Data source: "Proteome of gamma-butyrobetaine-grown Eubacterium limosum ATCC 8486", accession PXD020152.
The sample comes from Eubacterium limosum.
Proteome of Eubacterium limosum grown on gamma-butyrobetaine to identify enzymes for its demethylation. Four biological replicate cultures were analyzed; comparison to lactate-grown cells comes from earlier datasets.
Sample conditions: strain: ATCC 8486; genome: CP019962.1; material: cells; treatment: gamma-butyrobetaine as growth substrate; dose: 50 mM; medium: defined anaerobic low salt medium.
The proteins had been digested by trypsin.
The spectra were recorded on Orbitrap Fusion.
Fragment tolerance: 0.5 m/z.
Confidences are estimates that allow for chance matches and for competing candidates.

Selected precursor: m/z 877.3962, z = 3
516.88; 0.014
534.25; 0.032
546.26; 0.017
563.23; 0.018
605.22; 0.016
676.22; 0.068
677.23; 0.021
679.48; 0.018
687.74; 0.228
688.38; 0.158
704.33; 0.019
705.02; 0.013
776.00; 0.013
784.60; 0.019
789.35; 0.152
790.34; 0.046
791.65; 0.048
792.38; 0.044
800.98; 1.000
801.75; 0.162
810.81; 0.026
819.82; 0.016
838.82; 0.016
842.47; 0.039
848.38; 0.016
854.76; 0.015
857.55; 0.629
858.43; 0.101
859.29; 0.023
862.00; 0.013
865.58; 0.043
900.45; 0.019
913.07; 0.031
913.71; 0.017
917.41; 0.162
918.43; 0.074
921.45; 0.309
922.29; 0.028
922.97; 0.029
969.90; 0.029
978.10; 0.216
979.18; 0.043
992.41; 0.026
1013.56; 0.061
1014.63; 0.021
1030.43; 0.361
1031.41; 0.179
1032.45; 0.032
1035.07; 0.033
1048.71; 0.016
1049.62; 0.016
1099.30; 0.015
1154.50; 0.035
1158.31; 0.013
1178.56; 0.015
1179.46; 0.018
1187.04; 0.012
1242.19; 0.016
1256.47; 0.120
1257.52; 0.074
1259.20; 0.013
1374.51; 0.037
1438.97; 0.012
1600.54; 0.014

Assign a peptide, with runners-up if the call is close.
LC(cam)C(cam)EIIQLPEPTNDDNLADEDR
Probability: 99%
Alternative assignments: none found

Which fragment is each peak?
534.25	y4
676.22	b5
687.74	y12^2+
789.35	b6
790.34	b6 M+1
800.98	y14^2+
842.47	b14^2+
857.55	y15^2+
917.41	b7
918.43	b7 M+1
921.45	y16^2+
978.10	y17^2+
1030.43	b8
1031.41	b8 M+1
1256.47	b10
1257.52	b10 M+1
1374.51	y12

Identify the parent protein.
Ferredoxin (B2M23_08375, A0AAC9QTU0), residues 132 to 153; the same sequence is also encoded elsewhere (other genes: 3).

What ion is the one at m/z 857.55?
The ion at m/z 857.55 is y15^2+, corresponding to the last 15 residues (LPEPTNDDNLADEDR), charge 2+.

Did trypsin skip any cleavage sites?
Zero.